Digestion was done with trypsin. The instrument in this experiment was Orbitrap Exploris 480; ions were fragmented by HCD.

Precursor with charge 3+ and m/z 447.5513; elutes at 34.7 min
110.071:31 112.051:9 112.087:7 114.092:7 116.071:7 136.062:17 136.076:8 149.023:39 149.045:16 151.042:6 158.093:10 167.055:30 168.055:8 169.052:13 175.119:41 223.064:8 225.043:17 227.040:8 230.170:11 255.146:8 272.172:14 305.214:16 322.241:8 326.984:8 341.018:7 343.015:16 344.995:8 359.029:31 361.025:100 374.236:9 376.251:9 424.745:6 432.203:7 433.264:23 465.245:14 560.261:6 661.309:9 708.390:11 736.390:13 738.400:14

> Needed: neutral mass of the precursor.
1339.632 Da; that is (m/z − 1.00728) times 3.

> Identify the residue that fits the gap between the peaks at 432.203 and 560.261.
The gap comes to 128.058. The residue that fits is glutamine (Q), residue mass 128.059.

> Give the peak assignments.
y1 175.119; y2 272.172; y3 432.203; y4 560.261; y5 661.309; b1 465.245; y1-NH3 158.093; y2-NH3 255.146; imm(R-NH3) 112.087; cleaved tag 305.214

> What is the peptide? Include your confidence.
(tmtpro)-C(cam)SQTQC(cam)PR
How sure: very high, 99%

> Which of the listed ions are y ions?
y1, y2, y3, y4 and y5.

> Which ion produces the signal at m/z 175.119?
The ion y1 gives the peak at m/z 175.119; it corresponds to the last residue (R), charge 1+.

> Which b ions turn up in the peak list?
b1.